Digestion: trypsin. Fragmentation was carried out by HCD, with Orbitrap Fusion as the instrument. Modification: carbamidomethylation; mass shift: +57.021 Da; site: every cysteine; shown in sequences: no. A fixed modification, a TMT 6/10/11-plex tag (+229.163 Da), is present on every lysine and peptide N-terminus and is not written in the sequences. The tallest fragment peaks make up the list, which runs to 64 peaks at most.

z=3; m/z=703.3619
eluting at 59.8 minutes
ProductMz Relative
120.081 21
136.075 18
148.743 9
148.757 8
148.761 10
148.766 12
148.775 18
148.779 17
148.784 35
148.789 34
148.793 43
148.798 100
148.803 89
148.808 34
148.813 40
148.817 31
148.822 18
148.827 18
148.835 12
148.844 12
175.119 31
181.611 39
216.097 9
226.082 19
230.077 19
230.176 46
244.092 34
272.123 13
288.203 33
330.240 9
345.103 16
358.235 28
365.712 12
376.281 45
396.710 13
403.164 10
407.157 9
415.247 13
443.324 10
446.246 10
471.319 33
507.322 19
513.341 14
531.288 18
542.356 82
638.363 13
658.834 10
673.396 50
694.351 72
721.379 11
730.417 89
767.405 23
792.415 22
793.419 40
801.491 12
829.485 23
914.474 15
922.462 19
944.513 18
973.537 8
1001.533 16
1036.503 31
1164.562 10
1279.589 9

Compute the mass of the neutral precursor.
Multiplying (m/z − 1.00728) by 3 gives a neutral mass of 2107.064 Da.

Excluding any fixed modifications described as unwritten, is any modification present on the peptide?
No.

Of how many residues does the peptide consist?
Residue count: 17.

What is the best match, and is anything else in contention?
QIAMGVDGANEVYNEIR
How sure: very strong, 99%

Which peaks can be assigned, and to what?
730.417 is b(5), 542.356 is b(3), 694.351 is y(5), 673.396 is b(4), 793.419 is y(6), 244.092 is int. DGA, 288.203 is y(2), 175.119 is y(1), 1036.503 is y(8), 829.485 is b(6), 922.462 is y(7), 944.513 is b(7), 136.075 is imm. Y, 531.288 is y(4), 1001.533 is b(8), 272.123 is int. GVD, 1164.562 is y(10), 403.164 is int. MGVD, 1279.589 is y(11), 407.157 is int. YNE, 973.537 is a(8)

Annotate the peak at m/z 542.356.
The peak at m/z 542.356 is the ion b(3), which here means the first 3 residues (QIA), charge 1+.

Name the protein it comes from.
Outer membrane lipoprotein DolP (dolP, P64598), residues 96 to 112.